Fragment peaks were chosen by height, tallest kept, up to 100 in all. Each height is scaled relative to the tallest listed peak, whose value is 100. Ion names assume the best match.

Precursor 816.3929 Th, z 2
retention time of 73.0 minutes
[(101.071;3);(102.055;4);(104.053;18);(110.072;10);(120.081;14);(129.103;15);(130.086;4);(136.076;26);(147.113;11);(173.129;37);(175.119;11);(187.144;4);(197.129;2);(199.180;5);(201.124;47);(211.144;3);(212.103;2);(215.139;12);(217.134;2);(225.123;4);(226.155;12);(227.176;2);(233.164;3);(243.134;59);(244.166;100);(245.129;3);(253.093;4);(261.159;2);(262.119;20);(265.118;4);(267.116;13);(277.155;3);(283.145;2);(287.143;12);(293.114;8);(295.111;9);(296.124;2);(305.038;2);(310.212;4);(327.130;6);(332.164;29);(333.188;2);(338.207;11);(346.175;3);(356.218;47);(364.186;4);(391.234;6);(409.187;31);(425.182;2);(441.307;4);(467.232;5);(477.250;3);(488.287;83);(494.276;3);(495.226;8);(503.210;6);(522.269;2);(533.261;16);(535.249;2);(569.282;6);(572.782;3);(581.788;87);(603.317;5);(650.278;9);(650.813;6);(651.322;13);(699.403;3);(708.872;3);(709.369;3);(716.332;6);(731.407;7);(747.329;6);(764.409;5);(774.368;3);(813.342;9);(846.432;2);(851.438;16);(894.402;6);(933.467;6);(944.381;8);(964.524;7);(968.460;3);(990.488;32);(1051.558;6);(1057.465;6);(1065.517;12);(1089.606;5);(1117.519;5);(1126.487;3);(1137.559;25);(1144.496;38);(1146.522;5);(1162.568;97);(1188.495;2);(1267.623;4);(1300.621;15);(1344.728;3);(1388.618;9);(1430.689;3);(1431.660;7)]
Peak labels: 104.053 = imm M | 120.081 = imm F | 129.103 = y1-H2O+ | 130.086 = y1-NH3+ | 136.076 = imm Y | 147.113 = y1+ | 173.129 = a2+ | 201.124 = b2+ | 217.134 = internal-PF-CO | 226.155 = y2-H2O+ | 244.166 = y2+ | 245.129 = internal-PF | 267.116 = internal-MY-CO | 295.111 = internal-MY | 332.164 = b3+ | 391.234 = y3+ | 467.232 = y8++ | 488.287 = y4+ | 495.226 = b4+ | 569.282 = y10++ | 603.317 = y5+ | 650.813 = y11++ | 716.332 = y12++ | 731.407 = y6+ | 846.432 = y7+ | 933.467 = y8+ | 990.488 = y9+ | 1126.487 = b10-H2O+ | 1137.559 = y10+ | 1144.496 = b10+ | 1300.621 = y11+ | 1388.618 = b12+ | 1431.660 = y12+
Call: SLMYFGSDKDPFPK
Certainty: confident
Modified residues: none
Calculated monoisotopic mass: 1630.7701 Da
Explained intensity: 48%
Bonds covered: 12 of 13

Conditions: Sample from Homo sapiens. Conditions of this sample: material: bladder tissue; method: LC-MS/MS, Q Exactive HF. The digesting enzyme was trypsin. These are HCD spectra.